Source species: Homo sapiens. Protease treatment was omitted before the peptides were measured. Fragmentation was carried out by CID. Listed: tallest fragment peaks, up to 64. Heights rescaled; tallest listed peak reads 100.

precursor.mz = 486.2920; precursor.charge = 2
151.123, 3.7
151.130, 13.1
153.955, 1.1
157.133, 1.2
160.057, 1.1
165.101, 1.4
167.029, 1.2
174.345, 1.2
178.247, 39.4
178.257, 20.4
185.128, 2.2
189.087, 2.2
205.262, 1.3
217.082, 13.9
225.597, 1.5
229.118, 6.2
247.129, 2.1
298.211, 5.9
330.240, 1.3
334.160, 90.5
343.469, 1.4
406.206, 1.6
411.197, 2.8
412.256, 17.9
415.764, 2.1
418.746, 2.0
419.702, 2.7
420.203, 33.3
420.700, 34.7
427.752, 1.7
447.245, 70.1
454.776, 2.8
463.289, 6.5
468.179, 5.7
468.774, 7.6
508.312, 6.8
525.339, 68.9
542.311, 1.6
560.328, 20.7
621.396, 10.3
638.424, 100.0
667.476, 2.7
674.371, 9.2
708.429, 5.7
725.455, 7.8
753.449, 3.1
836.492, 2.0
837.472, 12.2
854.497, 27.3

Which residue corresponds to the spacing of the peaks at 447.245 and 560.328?
A gap of 113.083 fits leucine or isoleucine (L/I), residue mass 113.084.

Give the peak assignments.
y2 +EV = 247.129; y3 +S = 334.160; y4 +L = 447.245; y5 +I = 560.328; y6 +N = 674.371; b2 +AL = 185.128; b3 +L = 298.211; b4 +N = 412.256; b5 +I = 525.339; b6 +L = 638.424; b7 +S = 725.455; b8 +E = 854.497; y2-18 = 229.118; b5-17 = 508.312; b6-17 = 621.396; b7-17 = 708.429; b8-18 = 836.492; b8-17 = 837.472; a2 = 157.133; int(SE-28) = 189.087; int(SE) = 217.082

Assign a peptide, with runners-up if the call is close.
{"ALLNILSEV": 0.99}

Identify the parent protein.
Ubiquitin-like modifier-activating enzyme 6 (UBA6, A0AVT1), residues 782 to 790.